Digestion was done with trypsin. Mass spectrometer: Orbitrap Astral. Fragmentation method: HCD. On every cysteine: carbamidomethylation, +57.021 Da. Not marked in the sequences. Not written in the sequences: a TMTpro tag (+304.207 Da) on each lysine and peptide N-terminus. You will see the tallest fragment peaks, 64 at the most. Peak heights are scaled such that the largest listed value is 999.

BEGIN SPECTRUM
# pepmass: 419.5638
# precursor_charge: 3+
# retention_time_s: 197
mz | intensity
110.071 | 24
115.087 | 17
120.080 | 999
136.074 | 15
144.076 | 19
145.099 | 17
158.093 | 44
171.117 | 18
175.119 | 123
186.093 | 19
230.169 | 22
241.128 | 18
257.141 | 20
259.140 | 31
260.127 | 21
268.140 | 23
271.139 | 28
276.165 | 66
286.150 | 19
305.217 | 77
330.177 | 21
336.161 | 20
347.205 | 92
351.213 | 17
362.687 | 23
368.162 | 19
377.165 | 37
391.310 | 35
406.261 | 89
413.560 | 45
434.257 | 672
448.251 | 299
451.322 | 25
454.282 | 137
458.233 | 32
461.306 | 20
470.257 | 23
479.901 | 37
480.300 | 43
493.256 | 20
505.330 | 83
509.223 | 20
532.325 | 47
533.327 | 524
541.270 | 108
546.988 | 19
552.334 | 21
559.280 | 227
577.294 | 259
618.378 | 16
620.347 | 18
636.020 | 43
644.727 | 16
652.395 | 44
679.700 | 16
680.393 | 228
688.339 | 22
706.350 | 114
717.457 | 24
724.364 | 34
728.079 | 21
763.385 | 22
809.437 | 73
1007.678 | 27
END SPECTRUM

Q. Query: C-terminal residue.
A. Arginine [R].

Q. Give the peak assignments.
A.
175.12  y1+ +R
276.17  y2+ +T
347.21  y3+ +A
448.25  y4+ +T
577.29  y5+ +E
724.36  y6+ +F
362.69  y6++
434.26  b1+ +E
533.33  b2+ +V
680.39  b3+ +F
809.44  b4+ +E
158.09  y1-NH3+
259.14  y2-NH3+
330.18  y3-NH3+
559.28  y5-H2O+
706.35  y6-H2O+
406.26  a1+
505.33  a2+
652.40  a3+
413.56  p-H2O+++
120.08  immonium F
305.22  cleaved tag

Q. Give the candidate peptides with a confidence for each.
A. EVFETATR (0.99)

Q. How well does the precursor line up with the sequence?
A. With a calculated m/z of 419.5650, the error comes to -3.0 ppm.